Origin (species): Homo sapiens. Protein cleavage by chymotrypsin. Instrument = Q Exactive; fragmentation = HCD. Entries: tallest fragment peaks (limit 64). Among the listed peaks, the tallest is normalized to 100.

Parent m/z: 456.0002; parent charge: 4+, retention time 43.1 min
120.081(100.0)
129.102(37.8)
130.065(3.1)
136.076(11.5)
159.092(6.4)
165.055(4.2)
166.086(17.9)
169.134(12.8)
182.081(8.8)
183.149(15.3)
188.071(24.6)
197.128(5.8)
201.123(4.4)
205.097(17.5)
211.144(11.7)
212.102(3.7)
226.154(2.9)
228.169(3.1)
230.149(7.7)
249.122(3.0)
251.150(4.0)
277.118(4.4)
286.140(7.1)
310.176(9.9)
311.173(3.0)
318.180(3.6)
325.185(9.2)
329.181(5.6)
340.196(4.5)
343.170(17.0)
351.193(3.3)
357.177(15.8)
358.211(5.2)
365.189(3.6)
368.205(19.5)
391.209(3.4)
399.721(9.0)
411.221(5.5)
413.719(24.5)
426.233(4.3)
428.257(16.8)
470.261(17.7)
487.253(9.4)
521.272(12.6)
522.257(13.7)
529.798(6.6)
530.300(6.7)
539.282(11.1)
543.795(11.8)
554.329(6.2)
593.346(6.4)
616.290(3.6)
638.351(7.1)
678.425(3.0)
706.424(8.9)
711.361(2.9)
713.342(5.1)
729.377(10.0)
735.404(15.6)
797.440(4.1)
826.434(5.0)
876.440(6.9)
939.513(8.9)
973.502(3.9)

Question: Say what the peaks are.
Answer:
- 120.081: immonium F
- 129.102: b_2++
- 413.719: b_7++
- 368.205: y_6++
- 470.261: b_8++
- 735.404: y_6+
- 183.149: int IP-CO
- 522.257: y_4-NH3+
- 169.134: int PV-CO
- 521.272: y_4-H2O+
- 543.795: b_9++
- 211.144: int IP
- 136.076: immonium Y
- 539.282: y_4+
- 729.377: b_6+
- 310.176: y_2+
- 325.185: int PVQ
- 939.513: b_8+
- 182.081: y_1+
- 230.149: int TK
- 638.351: y_5+
- 554.329: int PVQTK
- 197.128: int PV
- 329.181: int VQT
- 411.221: y_3+
- 358.211: int PLF
- 826.434: b_7+
- 426.233: int PVQT
- 616.290: b_5+
- 365.189: b_6++
- 311.173: int VQT-H2O
- 711.361: b_6-H2O+

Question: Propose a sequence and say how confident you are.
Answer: KKDEDIPLFPVQTKY, probability 0.99

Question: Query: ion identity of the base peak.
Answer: m/z 120.081 is identified as immonium F, representing the immonium ion of phenylalanine.